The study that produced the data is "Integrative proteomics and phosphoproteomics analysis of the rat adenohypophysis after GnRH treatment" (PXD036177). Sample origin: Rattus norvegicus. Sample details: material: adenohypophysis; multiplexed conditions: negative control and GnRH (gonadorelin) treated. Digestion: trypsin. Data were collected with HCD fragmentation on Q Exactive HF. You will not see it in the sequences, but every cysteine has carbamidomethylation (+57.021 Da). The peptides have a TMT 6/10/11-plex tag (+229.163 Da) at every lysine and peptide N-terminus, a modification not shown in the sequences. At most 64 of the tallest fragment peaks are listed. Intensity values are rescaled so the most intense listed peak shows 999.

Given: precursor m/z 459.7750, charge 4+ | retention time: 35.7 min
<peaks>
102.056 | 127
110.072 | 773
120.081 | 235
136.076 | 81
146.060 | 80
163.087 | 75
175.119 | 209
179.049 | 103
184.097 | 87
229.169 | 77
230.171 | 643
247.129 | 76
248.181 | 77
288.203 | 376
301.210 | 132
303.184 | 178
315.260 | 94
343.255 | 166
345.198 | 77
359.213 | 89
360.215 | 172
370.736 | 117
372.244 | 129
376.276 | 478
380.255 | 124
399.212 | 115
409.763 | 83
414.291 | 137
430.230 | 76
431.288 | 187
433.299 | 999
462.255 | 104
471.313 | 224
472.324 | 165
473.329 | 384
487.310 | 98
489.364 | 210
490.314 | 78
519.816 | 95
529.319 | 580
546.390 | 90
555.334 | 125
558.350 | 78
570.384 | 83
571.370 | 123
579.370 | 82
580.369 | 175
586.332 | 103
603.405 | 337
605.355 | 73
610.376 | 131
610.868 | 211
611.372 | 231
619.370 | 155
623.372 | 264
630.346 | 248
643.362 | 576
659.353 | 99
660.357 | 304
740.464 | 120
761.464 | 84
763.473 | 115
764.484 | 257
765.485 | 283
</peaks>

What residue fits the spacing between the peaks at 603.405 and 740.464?
For a gap of 137.059, the match is histidine (H), with residue mass 137.059.

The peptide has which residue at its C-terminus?
Lysine (K).

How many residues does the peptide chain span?
14 residues long.

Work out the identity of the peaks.
376.276 y1 +K
433.299 y2 +G
603.405 y4 +GL
740.464 y5 +H
370.736 y5^2+
519.816 y8^2+ +GQL
555.334 y9^2+ +A
301.210 b1 +A
414.291 b2 +L
529.319 b3 +D
110.072 H immonium
230.171 cleaved tag

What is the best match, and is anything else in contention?
#1 ALDPTAGQLHGLGK, very strong, 99%

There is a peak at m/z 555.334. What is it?
m/z 555.334 is due to y9^2+, that is, the last 9 residues (AGQLHGLGK), charge 2+.

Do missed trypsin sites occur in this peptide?
Missed sites: 0.

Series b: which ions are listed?
b1, b2 and b3.

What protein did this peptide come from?
Nuclear pore membrane glycoprotein 210 (Nup210, P11654), residues 1259 to 1272.